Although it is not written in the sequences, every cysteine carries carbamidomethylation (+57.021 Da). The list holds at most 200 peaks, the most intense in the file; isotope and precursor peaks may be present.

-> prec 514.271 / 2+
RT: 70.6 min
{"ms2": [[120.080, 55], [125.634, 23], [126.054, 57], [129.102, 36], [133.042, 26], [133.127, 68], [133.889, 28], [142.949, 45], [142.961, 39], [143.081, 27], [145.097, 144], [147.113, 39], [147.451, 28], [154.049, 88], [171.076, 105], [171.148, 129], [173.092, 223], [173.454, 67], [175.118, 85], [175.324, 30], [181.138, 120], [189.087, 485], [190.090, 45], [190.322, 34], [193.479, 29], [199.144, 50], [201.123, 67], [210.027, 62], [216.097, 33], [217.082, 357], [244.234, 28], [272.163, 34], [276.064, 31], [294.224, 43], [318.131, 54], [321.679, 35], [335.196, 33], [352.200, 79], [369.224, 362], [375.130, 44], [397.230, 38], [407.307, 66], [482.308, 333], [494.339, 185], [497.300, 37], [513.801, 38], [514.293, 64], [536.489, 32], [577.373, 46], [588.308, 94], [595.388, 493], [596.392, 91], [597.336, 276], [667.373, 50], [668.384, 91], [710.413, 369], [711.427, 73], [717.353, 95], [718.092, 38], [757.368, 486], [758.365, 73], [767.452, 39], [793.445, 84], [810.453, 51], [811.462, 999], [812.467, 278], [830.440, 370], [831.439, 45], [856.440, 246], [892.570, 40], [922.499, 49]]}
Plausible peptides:
* SETDTSLIR[+6.0201] (0.99)
Modified residues: a heavy SILAC label on R9; Chemical formula: C35[13C]6H72N12O18; Monoisotopic mass: 1026.5289 Da; Cleavages seen: 7 of 8; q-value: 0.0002; Protein match: T-complex protein 1 subunit zeta (CCT6A, P40227); Protein's organism: Homo sapiens; Measured neutral mass: 1026.527 Da; Order taken from the database: S1-E2
Fragment annotation: [(181.138, "y1 +R[+6.0201]"), (294.224, "y2 +I"), (407.307, "y3 +L"), (494.339, "y4 +S"), (595.388, "y5 +T"), (710.413, "y6 +D"), (811.462, "y7 +T"), (217.082, "b2 +SE"), (318.131, "b3 +T"), (577.373, "y5-H2O"), (793.445, "y7-H2O"), (397.230, "y7-H2O++"), (922.499, "y8-H2O"), (189.087, "a2"), (201.123, "SL internal"), (190.090, "a2 M+1"), (596.392, "y5 M+1"), (812.467, "y7 M+1")]

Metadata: Derived from Homo sapiens. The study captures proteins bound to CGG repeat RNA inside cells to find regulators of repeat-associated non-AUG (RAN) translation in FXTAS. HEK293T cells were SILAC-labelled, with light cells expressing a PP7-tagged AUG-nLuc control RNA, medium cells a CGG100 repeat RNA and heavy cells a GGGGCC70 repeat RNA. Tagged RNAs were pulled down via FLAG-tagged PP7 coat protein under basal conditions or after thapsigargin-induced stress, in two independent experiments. Recorded for this sample: strain: HEK293T; material: cells; extract: FLAG pull-down of PP7-tagged RNA. The protease here was trypsin. Recorded with HCD fragmentation (instrument: Orbitrap Fusion).